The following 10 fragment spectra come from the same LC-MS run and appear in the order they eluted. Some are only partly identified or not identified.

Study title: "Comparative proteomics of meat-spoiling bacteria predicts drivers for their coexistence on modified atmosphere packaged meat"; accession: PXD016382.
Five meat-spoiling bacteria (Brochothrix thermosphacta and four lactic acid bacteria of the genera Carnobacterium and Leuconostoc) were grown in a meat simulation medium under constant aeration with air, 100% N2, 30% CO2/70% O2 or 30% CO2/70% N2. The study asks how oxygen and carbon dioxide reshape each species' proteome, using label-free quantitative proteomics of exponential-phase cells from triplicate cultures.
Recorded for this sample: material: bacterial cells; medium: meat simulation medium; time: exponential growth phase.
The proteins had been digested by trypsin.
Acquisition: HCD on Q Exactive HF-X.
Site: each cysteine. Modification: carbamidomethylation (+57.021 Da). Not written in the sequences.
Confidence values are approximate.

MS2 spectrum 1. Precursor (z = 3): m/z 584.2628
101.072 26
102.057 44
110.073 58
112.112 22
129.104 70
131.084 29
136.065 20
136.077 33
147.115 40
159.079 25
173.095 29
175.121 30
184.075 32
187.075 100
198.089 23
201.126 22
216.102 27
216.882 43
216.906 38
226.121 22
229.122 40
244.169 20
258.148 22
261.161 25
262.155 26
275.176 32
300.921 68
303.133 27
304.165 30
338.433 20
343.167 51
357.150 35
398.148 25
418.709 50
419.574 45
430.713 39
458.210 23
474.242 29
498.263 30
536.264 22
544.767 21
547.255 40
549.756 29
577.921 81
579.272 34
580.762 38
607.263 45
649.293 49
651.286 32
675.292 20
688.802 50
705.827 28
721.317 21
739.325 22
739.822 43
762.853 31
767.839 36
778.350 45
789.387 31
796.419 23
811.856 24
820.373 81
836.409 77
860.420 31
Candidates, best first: no peptide assigned
Measured neutral mass: 1749.767 Da

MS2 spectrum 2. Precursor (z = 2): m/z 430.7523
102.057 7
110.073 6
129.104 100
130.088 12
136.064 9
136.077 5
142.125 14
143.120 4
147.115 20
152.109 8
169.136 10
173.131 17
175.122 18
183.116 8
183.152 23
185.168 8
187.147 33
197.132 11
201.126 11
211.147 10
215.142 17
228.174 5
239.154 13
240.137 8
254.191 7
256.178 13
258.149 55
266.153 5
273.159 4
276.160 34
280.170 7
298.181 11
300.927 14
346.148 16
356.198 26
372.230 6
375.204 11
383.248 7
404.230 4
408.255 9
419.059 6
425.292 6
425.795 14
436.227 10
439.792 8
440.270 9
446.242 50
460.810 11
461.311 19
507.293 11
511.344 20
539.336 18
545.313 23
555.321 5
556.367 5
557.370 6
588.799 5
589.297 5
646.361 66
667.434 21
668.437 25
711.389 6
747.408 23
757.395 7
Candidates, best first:
  LTTVAAER (confidence 95%)
PTMs: none
Measured neutral mass: 859.490 Da
Assignments:
y1	175.12
y3	375.20
y4	446.24
y5	545.31
y5++	273.16
y6	646.36
y7	747.41
b2	215.14
b2-H2O	197.13
b3-H2O	298.18
a2	187.15
E immonium	102.06

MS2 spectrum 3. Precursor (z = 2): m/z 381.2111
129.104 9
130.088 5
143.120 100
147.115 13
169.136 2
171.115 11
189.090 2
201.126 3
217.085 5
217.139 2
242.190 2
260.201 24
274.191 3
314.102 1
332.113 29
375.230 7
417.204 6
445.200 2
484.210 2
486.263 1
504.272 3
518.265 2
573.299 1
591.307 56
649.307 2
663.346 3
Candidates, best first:
  GISEDIK (confidence 95%)
PTMs: none
Measured neutral mass: 760.408 Da
Assignments:
y1	147.12
y2	260.20
y3	375.23
y4	504.27
y5	591.31
b2	171.12
y1-H2O	129.10
y1-NH3	130.09
y2-H2O	242.19
y4-H2O	486.26
y5-H2O	573.30
b5-H2O	484.21
a2	143.12
internal SE-CO	189.09
internal IS	201.13
internal SE	217.09
internal SED-H2O	314.10
internal SED	332.11
internal ISED	445.20

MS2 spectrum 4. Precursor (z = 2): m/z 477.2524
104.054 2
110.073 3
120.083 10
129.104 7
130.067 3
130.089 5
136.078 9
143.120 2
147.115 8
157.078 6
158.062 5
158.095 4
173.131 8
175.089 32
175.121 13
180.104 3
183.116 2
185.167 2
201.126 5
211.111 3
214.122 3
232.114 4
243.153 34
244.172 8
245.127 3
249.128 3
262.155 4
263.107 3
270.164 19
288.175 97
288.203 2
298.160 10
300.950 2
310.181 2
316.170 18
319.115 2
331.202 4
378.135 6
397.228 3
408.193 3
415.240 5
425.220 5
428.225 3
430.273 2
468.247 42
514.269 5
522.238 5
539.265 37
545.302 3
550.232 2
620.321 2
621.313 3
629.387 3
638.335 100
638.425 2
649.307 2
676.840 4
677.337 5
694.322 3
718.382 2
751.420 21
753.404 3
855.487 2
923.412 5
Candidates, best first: no peptide assigned
Measured neutral mass: 952.490 Da

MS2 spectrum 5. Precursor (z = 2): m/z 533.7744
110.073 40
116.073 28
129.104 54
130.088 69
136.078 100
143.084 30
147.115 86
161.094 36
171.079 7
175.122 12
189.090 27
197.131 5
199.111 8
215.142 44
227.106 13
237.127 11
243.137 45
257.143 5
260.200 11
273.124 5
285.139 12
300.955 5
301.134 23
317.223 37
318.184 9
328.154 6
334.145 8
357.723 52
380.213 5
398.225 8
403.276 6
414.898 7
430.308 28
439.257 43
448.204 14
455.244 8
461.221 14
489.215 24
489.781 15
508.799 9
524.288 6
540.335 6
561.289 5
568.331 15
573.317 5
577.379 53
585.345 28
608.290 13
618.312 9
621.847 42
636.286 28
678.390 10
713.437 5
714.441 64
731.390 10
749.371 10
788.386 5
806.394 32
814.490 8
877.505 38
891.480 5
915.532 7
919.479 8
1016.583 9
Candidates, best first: no peptide assigned
Measured neutral mass: 1065.534 Da

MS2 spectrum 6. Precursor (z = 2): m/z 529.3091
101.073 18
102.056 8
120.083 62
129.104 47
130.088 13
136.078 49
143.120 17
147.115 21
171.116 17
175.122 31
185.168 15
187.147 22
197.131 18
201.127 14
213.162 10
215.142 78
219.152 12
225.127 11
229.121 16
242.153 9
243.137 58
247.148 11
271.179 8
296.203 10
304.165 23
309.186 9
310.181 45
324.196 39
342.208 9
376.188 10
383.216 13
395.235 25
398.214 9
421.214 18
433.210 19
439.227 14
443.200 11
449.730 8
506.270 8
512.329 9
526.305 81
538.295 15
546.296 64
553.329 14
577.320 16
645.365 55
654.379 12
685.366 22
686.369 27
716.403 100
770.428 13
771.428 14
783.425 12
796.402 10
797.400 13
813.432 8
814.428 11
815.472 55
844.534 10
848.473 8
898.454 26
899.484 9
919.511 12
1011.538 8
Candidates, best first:
  ELVAVLEER (confidence 90%)
PTMs: none
Measured neutral mass: 1056.604 Da
Assignments:
y1	175.12
y2	304.17
y3	433.21
y4	546.30
y5	645.37
y6	716.40
y7	815.47
b2	243.14
b3	342.21
b2-H2O	225.13
b3-H2O	324.20
b4-H2O	395.24
a1	102.06
a2	215.14
Likely co-fragmented peptide: KPVGSGPFQFVEYK [z=3] - y1 147.12, y2 310.18, y3 439.23, b6 526.31, y4 538.30, y5 685.37, b8 770.43

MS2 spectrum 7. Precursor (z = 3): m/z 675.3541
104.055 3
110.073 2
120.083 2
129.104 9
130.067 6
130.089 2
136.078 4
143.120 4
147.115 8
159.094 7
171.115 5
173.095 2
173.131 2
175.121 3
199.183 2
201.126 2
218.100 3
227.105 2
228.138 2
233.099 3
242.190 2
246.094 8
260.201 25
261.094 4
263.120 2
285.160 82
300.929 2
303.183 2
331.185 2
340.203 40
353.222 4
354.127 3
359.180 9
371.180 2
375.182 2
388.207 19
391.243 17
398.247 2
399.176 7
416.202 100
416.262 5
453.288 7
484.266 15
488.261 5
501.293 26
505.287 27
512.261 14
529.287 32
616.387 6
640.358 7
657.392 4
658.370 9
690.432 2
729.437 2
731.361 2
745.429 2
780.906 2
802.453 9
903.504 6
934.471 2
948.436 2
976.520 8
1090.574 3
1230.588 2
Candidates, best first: none found
Measured neutral mass: 2023.040 Da

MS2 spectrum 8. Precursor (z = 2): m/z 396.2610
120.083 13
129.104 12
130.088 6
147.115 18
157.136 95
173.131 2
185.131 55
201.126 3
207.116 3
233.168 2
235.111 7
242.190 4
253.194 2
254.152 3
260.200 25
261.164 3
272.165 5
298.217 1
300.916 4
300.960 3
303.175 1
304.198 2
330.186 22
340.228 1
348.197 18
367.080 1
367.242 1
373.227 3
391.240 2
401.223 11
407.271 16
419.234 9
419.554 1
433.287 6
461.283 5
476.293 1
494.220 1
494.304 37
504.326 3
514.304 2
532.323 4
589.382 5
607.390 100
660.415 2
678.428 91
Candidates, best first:
  LAYAILK (confidence 40%)
  IAYALLK (confidence 40%)
  another sequence or form (confidence 20%)
These differ only by I and L, which have the same mass.
Measured neutral mass: 790.507 Da
Assignments (best match):
y1	147.12
y2	260.20
y5	607.39
y5++	304.20
y6	678.43
b2	185.13
b3	348.20
b4	419.23
b5	532.32
y1-H2O	129.10
y1-NH3	130.09
y2-H2O	242.19
b3-H2O	330.19
b4-H2O	401.22
b5-H2O	514.30
a2	157.14
a4	391.24
a5	504.33
internal AY-CO	207.12
internal AY	235.11
internal AIL	298.22
internal YAIL	461.28

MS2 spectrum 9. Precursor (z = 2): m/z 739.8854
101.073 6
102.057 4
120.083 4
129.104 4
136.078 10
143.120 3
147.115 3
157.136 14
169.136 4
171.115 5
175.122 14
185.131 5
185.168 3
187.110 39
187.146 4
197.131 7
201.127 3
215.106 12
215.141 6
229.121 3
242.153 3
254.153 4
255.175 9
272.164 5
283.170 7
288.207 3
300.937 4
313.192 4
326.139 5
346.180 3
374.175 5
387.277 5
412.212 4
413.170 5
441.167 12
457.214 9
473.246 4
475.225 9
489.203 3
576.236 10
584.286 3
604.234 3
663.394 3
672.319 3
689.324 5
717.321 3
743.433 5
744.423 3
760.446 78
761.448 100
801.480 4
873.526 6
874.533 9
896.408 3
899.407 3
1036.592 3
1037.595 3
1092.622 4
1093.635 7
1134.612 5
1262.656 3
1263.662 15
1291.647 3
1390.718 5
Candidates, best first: unassigned
Measured neutral mass: 1477.756 Da

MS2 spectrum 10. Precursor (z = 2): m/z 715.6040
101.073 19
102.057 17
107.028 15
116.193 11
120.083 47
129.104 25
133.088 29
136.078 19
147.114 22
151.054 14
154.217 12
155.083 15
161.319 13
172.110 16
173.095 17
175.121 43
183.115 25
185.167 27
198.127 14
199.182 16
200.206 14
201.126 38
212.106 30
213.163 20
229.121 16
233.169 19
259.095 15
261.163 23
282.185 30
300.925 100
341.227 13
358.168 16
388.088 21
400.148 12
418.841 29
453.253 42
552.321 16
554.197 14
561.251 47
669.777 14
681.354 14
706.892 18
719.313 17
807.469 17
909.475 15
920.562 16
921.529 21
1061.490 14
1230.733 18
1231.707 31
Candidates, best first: no reliable match
Measured neutral mass: 1429.193 Da